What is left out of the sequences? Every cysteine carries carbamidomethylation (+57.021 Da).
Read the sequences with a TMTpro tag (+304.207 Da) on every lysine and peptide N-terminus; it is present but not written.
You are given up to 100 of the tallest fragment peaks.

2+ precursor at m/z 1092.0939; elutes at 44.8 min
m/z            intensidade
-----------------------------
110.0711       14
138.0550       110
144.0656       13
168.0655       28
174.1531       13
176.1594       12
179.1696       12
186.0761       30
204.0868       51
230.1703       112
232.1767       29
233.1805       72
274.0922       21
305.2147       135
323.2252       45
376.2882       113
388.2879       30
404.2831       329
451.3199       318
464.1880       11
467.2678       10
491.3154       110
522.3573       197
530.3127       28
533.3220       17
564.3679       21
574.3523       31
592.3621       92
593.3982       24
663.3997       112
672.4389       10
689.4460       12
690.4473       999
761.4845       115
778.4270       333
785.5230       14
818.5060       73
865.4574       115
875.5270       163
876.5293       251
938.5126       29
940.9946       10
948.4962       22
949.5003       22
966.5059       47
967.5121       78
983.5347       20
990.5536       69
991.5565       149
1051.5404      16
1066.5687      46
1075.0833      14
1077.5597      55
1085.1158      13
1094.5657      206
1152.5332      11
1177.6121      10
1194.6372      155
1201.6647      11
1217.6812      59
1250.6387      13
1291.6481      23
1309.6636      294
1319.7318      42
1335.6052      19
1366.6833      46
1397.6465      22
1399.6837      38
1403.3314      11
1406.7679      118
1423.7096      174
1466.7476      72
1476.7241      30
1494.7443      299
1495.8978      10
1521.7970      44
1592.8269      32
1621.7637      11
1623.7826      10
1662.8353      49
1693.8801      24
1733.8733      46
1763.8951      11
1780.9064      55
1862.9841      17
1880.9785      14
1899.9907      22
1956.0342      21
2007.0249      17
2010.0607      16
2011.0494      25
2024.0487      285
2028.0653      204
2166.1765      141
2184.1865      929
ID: VSTADSTQVDGGAPAAK
Confidence: secure, 99%
PTMs: only the fixed ones | Monoisotopic mass: 2182.1727 Da | Precursor error: +0.3 ppm | Intensity explained: 45% | Backbone bonds with an ion: 16 of 16 | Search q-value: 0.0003 | Taxon: Rattus norvegicus | Measured neutral mass: 2182.173 Da | Stretches of unproven order: none
What each peak is: [(451.3199, "y1"), (522.3573, "y2"), (593.3982, "y3"), (690.4473, "y4"), (761.4845, "y5"), (818.5060, "y6"), (875.5270, "y7"), (990.5536, "y8"), (1217.6812, "y10"), (404.2831, "b1"), (491.3154, "b2"), (592.3621, "b3"), (663.3997, "b4"), (778.4270, "b5"), (865.4574, "b6"), (966.5059, "b7"), (1094.5657, "b8"), (672.4389, "y4-H2O"), (574.3523, "b3-H2O"), (948.4962, "b7-H2O"), (1476.7241, "b13-NH3"), (376.2882, "a1"), (564.3679, "a3"), (938.5126, "a7"), (1066.5687, "a8"), (305.2147, "tag ion"), (949.5003, "b7-H2O 13C")]

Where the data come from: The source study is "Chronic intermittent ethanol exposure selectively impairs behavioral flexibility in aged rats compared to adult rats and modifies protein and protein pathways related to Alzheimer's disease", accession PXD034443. The sample was sourced from Rattus norvegicus. Sample conditions: material: hippocampus; time: aged (70 weeks old at start); tmt mix: ethanol gavage and water gavage rats; fraction: 20. Digest: trypsin. MS/MS acquired on Q Exactive HF.